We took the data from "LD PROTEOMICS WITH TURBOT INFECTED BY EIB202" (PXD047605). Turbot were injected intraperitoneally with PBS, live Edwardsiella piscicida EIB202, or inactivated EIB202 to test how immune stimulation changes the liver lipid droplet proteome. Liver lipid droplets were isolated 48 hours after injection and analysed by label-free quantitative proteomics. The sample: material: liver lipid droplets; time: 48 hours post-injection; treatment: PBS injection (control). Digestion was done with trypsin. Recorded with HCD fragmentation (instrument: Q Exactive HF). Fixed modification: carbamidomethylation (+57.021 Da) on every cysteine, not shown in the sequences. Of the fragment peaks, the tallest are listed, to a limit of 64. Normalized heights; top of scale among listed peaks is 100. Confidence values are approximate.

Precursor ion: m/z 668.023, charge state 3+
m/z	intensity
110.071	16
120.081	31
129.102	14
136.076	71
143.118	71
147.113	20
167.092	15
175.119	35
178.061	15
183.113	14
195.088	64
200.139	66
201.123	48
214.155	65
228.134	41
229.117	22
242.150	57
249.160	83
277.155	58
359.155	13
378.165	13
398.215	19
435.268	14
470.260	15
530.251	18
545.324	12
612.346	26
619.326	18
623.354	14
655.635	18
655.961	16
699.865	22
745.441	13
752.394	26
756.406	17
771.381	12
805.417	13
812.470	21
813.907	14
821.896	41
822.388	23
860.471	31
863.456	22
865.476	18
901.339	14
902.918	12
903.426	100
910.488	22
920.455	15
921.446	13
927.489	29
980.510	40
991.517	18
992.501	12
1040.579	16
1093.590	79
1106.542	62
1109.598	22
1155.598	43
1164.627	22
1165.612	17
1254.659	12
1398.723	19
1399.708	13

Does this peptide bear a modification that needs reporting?
No.

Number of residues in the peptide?
Its length is 18 residues.

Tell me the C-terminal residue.
Lysine (K)

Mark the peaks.
110.071 = imm. H; 129.102 = y1-H2O; 136.076 = imm. Y; 147.113 = y1; 249.160 = a2; 277.155 = b2; 359.155 = internal GSVD; 378.165 = internal YVD; 398.215 = y3; 612.346 = y5; 619.326 = y11-NH3++; 699.865 = y13++; 756.406 = y14++; 812.470 = y7; 863.456 = y16++; 927.489 = y8; 1040.579 = y9; 1155.598 = y10; 1254.659 = y11; 1398.723 = y13

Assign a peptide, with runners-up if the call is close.
IYVDIGSVDLDSITINHK - very strong, 99%
Probably co-isolated: NLDMDSIVAEVK (2+, m/z 667.34): 228.134 = b2; 745.441 = y7; 860.471 = y8; 991.517 = y9; 1106.542 = y10